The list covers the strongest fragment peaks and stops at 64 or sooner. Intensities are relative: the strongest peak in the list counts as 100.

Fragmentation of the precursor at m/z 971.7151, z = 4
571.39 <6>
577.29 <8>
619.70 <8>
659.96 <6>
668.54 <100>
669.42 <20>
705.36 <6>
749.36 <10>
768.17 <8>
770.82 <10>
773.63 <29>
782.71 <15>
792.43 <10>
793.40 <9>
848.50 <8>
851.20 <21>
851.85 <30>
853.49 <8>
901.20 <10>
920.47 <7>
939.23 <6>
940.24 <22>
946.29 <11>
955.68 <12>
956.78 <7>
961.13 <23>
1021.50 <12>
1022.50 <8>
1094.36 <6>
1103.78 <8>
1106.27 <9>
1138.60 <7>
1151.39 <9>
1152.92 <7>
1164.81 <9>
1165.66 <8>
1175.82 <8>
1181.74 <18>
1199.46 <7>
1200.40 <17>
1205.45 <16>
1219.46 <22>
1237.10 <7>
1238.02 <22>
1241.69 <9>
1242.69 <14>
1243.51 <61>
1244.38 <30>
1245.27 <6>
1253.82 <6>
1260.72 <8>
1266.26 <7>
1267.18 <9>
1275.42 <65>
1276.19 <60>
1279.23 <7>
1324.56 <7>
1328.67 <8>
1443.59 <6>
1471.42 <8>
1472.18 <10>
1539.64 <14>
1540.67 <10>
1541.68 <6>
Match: [TMT6plex]-GPANGFR[Methyl]GGYDGYRPSFSNTPNSGYTQSQFSAPR
Confidence in the match: 70%
Competing matches: [TMT6plex]-GPANGFRGGYDGYR[Methyl]PSFSNTPNSGYTQSQFSAPR, 10%
Precursor neutral mass: 3882.831 Da
Annotated peaks for the first candidate:
mz,ion
668.54,b11(2+)
1275.42,y23(2+)
782.71,b20(3+)
1539.64,y14
1021.50,y9
792.43,y7
1540.67,y14 13C
1241.69,y11
1471.42,y27(2+)
1022.50,y9 13C
1328.67,y12
577.29,y5
1266.26,y23-H2O(2+)
920.47,y8
705.36,y6

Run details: Species sampled: Homo sapiens. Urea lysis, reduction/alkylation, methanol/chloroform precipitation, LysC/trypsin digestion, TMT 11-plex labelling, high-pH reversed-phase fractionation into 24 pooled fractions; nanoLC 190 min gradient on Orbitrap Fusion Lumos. Sample details: run type: fraction series; strain: Jurkat; material: cells; health: T-cell acute lymphoblastic leukemia cell line; time: 4 hours; tmt channels: vehicle (DMSO) x3, ALV1 1 µM, ALV2 1 µM; fraction: 3. The peptides come from proteins digested with trypsin. Fragmentation by CID; spectra measured on Orbitrap Fusion Lumos. The fragment scans are low resolution (about ±0.5 m/z).